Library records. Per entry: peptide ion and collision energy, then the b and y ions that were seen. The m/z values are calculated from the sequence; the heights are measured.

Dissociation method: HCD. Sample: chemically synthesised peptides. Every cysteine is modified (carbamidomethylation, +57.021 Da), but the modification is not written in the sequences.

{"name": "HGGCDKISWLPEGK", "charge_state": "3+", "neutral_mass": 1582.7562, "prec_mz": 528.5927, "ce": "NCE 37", "msms": {"147.113": [970, "y1"], "167.092": [308, "y3^2"], "195.088": [2152, "b2"], "204.134": [4622, "y2"], "215.618": [44, "y4^2"], "252.109": [547, "b3"], "328.134": [160, "b6^2"], "333.177": [853, "y3"], "384.677": [886, "b7^2"], "412.140": [1245, "b4"], "428.193": [300, "b8^2"], "430.230": [10000, "y4"], "521.232": [251, "b9^2"], "527.167": [4087, "b5"], "529.306": [169, "y9^2"], "543.314": [1666, "y5"], "577.774": [116, "b10^2"], "655.262": [2104, "b6"], "695.345": [46, "y12^2"], "723.856": [115, "y13^2"], "729.393": [352, "y6"], "768.346": [244, "b7"], "816.425": [1189, "y7"], "855.378": [165, "b8"], "929.509": [175, "y8"], "1041.457": [117, "b9"], "1154.541": [105, "b10"], "1172.631": [37, "y10"]}}

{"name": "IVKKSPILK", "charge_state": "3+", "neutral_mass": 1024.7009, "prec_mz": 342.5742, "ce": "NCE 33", "msms": {"147.113": [10000, "y1"], "213.160": [798, "b2"], "235.670": [2620, "y4^2"], "260.197": [8755, "y2"], "341.255": [304, "b3"], "343.234": [457, "y6^2"], "373.281": [1619, "y3"], "383.763": [348, "b7^2"], "407.281": [3545, "y7^2"], "456.816": [1124, "y8^2"], "469.350": [322, "b4"], "470.334": [7295, "y4"], "556.382": [922, "b5"], "557.366": [6123, "y5"], "653.434": [1058, "b6"], "685.461": [9072, "y6"], "766.519": [473, "b7"], "813.556": [1462, "y7"]}}

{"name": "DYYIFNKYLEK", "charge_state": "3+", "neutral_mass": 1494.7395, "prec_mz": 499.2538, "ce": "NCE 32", "msms": {"147.113": [5098, "y1"], "276.155": [1749, "y2"], "279.098": [3330, "b2"], "340.703": [195, "y5^2"], "389.239": [1715, "y3"], "397.724": [899, "y6^2"], "442.161": [582, "b3"], "471.258": [5771, "y7^2"], "527.800": [4446, "y8^2"], "552.303": [3796, "y4"], "609.332": [5952, "y9^2"], "675.324": [808, "b10^2"], "690.864": [224, "y10^2"], "794.441": [4048, "y6"], "941.509": [10000, "y7"], "1054.593": [775, "y8"]}}

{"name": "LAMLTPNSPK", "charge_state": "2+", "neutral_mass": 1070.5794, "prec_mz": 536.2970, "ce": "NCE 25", "msms": {"147.113": [152, "y1"], "185.128": [6001, "b2"], "244.166": [632, "y2"], "316.169": [4707, "b3"], "322.174": [243, "y6^2"], "331.198": [310, "y3"], "429.253": [880, "b4"], "444.236": [3733, "y8^2"], "479.755": [282, "y9^2"], "530.301": [535, "b5"], "542.293": [6582, "y5"], "643.341": [9775, "y6"], "756.425": [7778, "y7"], "887.466": [10000, "y8"], "958.503": [3325, "y9"]}}

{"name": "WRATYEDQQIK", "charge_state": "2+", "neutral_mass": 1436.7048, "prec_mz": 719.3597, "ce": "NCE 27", "msms": {"147.113": [4741, "y1"], "260.197": [4055, "y2"], "343.188": [1476, "b2"], "388.255": [869, "y3"], "414.225": [316, "b3"], "461.706": [770, "b7^2"], "515.273": [573, "b4"], "516.314": [5503, "y4"], "525.736": [2607, "b8^2"], "589.765": [4333, "b9^2"], "626.320": [378, "y10^2"], "631.341": [1094, "y5"], "646.307": [946, "b10^2"], "678.336": [956, "b5"], "760.384": [547, "y6"], "807.378": [2686, "b6"], "922.405": [10000, "b7"], "1024.495": [484, "y8"], "1050.464": [3188, "b8"], "1095.532": [1716, "y9"], "1178.522": [6680, "b9"], "1291.607": [3743, "b10"]}}

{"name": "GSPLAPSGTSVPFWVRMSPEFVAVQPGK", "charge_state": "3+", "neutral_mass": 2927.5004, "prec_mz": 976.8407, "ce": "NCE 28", "msms": {"145.061": [127, "b2"], "147.113": [784, "y1"], "204.134": [1035, "y2"], "242.114": [1558, "b3"], "301.187": [10000, "y3"], "355.198": [2310, "b4"], "426.235": [4922, "b5"], "429.246": [1183, "y4"], "523.287": [125, "b6"], "528.314": [618, "y5"], "599.351": [884, "y6"], "698.420": [221, "y7"], "939.490": [379, "y16^2"], "977.996": [884, "b19^2"], "988.017": [1445, "y17^2"], "1037.551": [176, "y18^2"], "1071.583": [221, "y10"], "1081.067": [295, "y19^2"], "1131.591": [271, "y20^2"], "1160.101": [314, "y21^2"], "1203.617": [320, "y22^2"], "1252.144": [3464, "y23^2"], "1287.662": [524, "y24^2"], "1289.656": [439, "y12"], "1544.825": [139, "y14"], "1975.026": [213, "y17"]}}

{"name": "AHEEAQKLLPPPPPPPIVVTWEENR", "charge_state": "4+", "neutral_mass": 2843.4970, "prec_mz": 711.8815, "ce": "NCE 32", "msms": {"175.119": [6045, "y1"], "209.103": [2432, "b2"], "289.162": [1682, "y2"], "373.205": [8901, "b10^3"], "405.556": [6401, "b11^3"], "418.204": [3660, "y3"], "437.907": [7812, "b12^3"], "470.258": [7896, "b13^3"], "502.609": [1975, "b14^3"], "510.777": [9351, "b9^2"], "534.959": [1508, "b15^3"], "547.247": [6035, "y4"], "559.304": [7725, "b10^2"], "573.301": [1313, "y9^2"], "607.830": [2979, "b11^2"], "656.356": [3589, "b12^2"], "670.354": [2935, "y11^2"], "704.883": [2659, "b13^2"], "733.326": [7134, "y5"], "753.409": [2664, "b14^2"], "793.446": [2484, "y21^3"], "834.374": [10000, "y6"], "907.004": [3486, "b17^2"], "933.442": [6494, "y7"], "1020.547": [6436, "b9"], "1032.511": [3909, "y8"], "1242.648": [3147, "y10"]}}

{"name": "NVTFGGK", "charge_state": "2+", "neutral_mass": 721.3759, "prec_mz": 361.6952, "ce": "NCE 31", "msms": {"147.113": [10000, "y1"], "204.134": [1968, "y2"], "204.616": [115, "y4^2"], "214.119": [582, "b2"], "255.140": [139, "y5^2"], "261.156": [6504, "y3"], "315.166": [314, "b3"], "408.224": [3750, "y4"], "509.272": [4668, "y5"], "519.256": [402, "b5"], "608.340": [634, "y6"]}}

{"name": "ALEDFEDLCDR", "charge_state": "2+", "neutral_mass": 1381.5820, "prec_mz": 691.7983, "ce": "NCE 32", "msms": {"175.119": [3208, "y1"], "185.128": [7773, "b2"], "290.146": [908, "y2"], "314.171": [813, "b3"], "429.198": [1177, "b4"], "450.177": [3462, "y3"], "477.703": [136, "y7^2"], "563.261": [5352, "y4"], "576.266": [249, "b5"], "656.280": [133, "y10^2"], "678.288": [7026, "y5"], "705.309": [108, "b6"], "807.330": [7715, "y6"], "820.336": [104, "b7"], "933.420": [116, "b8"], "954.399": [7358, "y7"], "1069.426": [10000, "y8"], "1198.468": [9341, "y9"], "1208.478": [188, "b10"], "1311.552": [115, "y10"]}}

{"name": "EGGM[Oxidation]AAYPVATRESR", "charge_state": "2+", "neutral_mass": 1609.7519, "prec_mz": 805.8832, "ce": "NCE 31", "msms": {"175.119": [2759, "y1"], "244.093": [587, "b3"], "262.151": [8818, "y2"], "391.128": [556, "b4"], "391.194": [482, "y3"], "458.254": [2118, "y8^2"], "462.165": [528, "b5"], "533.202": [1144, "b6"], "539.786": [1214, "y9^2"], "575.304": [1185, "y10^2"], "610.823": [1914, "y11^2"], "696.266": [526, "b7"], "719.379": [770, "y6"], "741.362": [10000, "y14^2"], "915.501": [4368, "y8"], "1078.564": [1453, "y9"], "1149.601": [1122, "y10"], "1220.573": [496, "b12"], "1349.615": [2083, "b13"], "1436.647": [516, "b14"]}}

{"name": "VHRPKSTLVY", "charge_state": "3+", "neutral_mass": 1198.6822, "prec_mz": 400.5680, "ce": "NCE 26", "msms": {"182.081": [8110, "y1"], "237.135": [1153, "b2"], "281.150": [553, "y2"], "393.236": [1167, "b3"], "394.234": [981, "y3"], "403.735": [336, "b7^2"], "404.234": [637, "y7^2"], "460.277": [10000, "b8^2"], "509.811": [7095, "b9^2"], "618.383": [282, "b5"], "807.461": [1376, "y7"], "919.547": [726, "b8"]}}

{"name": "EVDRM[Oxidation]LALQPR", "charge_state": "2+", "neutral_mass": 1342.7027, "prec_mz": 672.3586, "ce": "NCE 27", "msms": {"175.119": [1144, "y1"], "272.172": [2686, "y2"], "400.230": [1219, "y3"], "416.205": [353, "b7^2"], "500.246": [1307, "b4"], "500.790": [10000, "y8^2"], "513.314": [1030, "y4"], "558.303": [555, "y9^2"], "584.352": [1635, "y5"], "607.837": [4016, "y10^2"], "647.282": [310, "b5"], "697.436": [1370, "y6"], "760.366": [510, "b6"], "831.403": [679, "b7"], "844.471": [937, "y7"], "944.487": [898, "b8"], "1072.546": [3030, "b9"], "1169.598": [378, "b10"]}}